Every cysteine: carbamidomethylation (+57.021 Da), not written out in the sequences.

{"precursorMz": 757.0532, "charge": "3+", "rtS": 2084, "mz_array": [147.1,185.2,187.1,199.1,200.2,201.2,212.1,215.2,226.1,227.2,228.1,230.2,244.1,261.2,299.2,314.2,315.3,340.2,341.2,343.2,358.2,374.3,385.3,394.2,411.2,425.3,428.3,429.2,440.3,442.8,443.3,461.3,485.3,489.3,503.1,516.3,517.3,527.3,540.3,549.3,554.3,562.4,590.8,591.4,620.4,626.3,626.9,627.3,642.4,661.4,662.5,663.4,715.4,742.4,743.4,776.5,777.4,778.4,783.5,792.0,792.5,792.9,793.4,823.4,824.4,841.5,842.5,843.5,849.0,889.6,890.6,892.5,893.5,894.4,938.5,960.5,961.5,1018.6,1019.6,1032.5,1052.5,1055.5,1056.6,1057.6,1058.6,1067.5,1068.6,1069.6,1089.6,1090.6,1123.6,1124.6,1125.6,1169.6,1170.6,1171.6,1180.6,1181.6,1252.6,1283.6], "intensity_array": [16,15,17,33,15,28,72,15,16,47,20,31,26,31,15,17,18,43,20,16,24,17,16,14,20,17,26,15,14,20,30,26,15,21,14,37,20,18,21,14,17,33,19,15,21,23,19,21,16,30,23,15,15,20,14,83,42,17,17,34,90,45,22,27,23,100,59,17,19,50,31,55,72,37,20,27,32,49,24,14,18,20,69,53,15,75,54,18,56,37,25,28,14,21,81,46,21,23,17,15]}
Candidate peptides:
* ETHPYNVPEIAEIDVTSINK | 99%
Modified residues: none; Chemical formula: C100H157N25O35; Monoisotopic mass: 2268.1274 Da; Explained intensity: 35%; Bond coverage: 14 of 19; From protein: CutA1 divalent ion tolerance protein (Nmar_0108, A9A147); Species: Nitrosopumilus maritimus; Measured neutral mass: 2268.138 Da; Order not shown by the fragments: E1-N6
Ion assignments: 841.5 -> b(7), 776.5 -> y(7), 1067.5 -> b(9), 842.5 -> b(7) isotope, 1089.6 -> y(10), 1068.6 -> b(9) isotope, 889.6 -> y(8), 1018.6 -> y(9), 340.2 -> a(3), 777.4 -> y(7) isotope, 1090.6 -> y(10) isotope, 562.4 -> y(5), 261.2 -> y(2), 890.6 -> y(8) isotope, 443.3 -> y(4)-H2O, 661.4 -> y(6), 823.4 -> b(7)-H2O, 461.3 -> y(4), 1019.6 -> y(9) isotope, 626.3 -> b(11)++, 1180.6 -> b(10), 742.4 -> b(6), 938.5 -> b(8), 590.8 -> b(10)++, 374.3 -> y(3), 147.1 -> y(1)

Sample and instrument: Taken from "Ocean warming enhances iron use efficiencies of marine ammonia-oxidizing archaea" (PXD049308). The sample derives from Nitrosopumilus maritimus SCM1. Sample conditions: strain: SCM1; material: whole cells; medium: trace metal clean medium with 1 mM ammonia. The protease here was trypsin. Measurements were performed with Orbitrap Fusion as the instrument. Fragments were measured at unit resolution, so match them within 0.5 m/z.